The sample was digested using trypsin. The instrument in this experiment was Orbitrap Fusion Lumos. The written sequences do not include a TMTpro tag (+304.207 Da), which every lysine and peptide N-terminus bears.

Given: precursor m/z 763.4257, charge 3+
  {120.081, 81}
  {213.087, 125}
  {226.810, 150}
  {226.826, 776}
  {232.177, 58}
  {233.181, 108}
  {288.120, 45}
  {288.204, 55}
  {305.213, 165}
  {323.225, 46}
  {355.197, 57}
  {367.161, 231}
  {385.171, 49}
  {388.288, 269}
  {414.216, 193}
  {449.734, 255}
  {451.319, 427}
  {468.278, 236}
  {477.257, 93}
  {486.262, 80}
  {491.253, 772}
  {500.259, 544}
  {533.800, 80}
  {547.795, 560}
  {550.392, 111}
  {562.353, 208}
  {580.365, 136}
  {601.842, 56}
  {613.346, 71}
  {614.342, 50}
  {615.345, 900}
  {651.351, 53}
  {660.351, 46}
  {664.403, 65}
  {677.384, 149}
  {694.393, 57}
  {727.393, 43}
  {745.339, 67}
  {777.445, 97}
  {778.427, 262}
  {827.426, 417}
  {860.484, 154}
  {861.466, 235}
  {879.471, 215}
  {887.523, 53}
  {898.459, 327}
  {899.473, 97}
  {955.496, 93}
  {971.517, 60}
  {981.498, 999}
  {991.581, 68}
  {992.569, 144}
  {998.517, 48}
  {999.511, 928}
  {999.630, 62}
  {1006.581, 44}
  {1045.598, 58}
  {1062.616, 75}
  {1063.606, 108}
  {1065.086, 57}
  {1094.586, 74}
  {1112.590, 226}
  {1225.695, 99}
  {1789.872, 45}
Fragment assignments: y1 451.319 | y2 580.365 | y3 677.384 | y4 778.427 | y5 879.471 | y6 992.569 | y7 1063.606 | b1 468.278 | b2 615.345 | b4 827.426 | b5 898.459 | b6 999.511 | b7 1112.590 | b8 1225.695 | y2-H2O 562.353 | y3-NH3 660.351 | y5-H2O 861.466 | y7-H2O 1045.598 | b3-H2O 694.393 | b6-H2O 981.498 | b7-H2O 1094.586 | a6 971.517 | internal PD 213.087 | internal DAT 288.120 | internal PDAT 385.171 | immonium F 120.081 | cleaved tag 305.213
First choice: YFPDATILALTTN(-nh3)EK, 75%